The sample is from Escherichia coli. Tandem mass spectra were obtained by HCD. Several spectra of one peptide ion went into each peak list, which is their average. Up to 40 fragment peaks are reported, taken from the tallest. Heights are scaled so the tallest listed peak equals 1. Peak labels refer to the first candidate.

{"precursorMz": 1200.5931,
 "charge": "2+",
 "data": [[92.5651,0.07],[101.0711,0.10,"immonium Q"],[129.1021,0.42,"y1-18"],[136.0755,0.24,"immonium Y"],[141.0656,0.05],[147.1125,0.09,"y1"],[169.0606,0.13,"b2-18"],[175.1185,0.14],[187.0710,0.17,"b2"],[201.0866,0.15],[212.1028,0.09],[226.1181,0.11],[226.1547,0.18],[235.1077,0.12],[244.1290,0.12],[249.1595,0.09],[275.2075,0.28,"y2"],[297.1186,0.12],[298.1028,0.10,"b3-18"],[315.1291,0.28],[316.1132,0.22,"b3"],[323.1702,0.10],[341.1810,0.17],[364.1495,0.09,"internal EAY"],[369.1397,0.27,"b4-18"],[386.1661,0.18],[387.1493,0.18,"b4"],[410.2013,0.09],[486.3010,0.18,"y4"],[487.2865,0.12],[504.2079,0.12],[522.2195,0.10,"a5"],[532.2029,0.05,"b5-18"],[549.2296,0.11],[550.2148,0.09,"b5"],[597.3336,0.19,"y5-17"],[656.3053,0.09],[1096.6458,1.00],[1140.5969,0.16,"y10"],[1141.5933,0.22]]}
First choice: AN[Deamidated]EAYLQGQLGNPKGEDQPNKK (0.70); or ANEAYLQGQLGNPKGEDQPN[Deamidated]KK (0.10); or ANEAYLQGQLGN[Deamidated]PKGEDQPNKK (0.05)
From protein: Fructose-bisphosphate aldolase class 2 (fbaA, P0AB71); Protein's organism: Escherichia coli